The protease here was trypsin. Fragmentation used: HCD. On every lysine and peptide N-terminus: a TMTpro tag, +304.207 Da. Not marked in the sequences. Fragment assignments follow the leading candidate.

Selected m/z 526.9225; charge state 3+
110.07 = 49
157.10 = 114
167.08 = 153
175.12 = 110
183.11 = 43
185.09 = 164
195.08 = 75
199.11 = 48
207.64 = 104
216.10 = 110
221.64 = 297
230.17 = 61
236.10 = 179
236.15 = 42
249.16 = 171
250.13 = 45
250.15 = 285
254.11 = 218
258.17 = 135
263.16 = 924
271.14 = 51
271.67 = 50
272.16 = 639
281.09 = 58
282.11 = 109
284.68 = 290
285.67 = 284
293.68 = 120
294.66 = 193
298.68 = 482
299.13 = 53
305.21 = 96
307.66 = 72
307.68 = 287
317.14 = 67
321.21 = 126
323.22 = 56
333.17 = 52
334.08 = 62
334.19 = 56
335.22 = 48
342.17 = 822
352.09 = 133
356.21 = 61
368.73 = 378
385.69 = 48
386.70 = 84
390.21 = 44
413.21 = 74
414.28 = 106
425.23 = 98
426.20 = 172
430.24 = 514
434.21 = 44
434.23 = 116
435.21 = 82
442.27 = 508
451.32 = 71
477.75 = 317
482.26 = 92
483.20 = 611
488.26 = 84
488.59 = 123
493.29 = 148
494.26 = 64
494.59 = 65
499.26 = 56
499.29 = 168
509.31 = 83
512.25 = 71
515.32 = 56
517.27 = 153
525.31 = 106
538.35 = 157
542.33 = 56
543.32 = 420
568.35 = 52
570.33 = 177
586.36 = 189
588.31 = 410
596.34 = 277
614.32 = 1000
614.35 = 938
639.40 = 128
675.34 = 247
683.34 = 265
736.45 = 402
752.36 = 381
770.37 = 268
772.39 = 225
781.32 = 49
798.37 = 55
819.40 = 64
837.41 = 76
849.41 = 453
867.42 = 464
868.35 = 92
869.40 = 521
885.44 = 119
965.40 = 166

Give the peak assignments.
110.07 = immonium H, 157.10 = PS-28 internal, 167.08 = PS-18 internal, 175.12 = y1, 185.09 = PS internal, 221.64 = b1(2+), 250.13 = y5-18(2+), 263.16 = b2-18(2+), 272.16 = b2(2+), 298.68 = b3-18(2+), 305.21 = whole tag, 307.66 = y6(2+), 307.68 = b3(2+), 334.08 = PSS[+79.9663]-18 internal, 342.17 = y7-98(2+), 352.09 = PSS[+79.9663] internal, 356.21 = b4(2+), 385.69 = y8-98(2+), 413.21 = y4-17, 414.28 = a1, 430.24 = y4, 434.21 = y9-98(2+), 434.23 = b6-98(2+), 442.27 = b1, 483.20 = y9(2+), 494.26 = prec-98(3+), 494.59 = prec-98(3+)+i, 499.26 = y5-18, 515.32 = a2, 517.27 = y5, 525.31 = b2-18, 543.32 = b2, 586.36 = a3, 596.34 = b3-18, 614.32 = y6, 614.35 = b3, 683.34 = y7-98, 770.37 = y8-98, 781.32 = y7, 867.42 = y9-98, 868.35 = y8, 965.40 = y9

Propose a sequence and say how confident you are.
HTAPSS[+79.9663]PSPGTR
Estimated probability: 0.99

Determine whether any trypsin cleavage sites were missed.
No missed cleavages.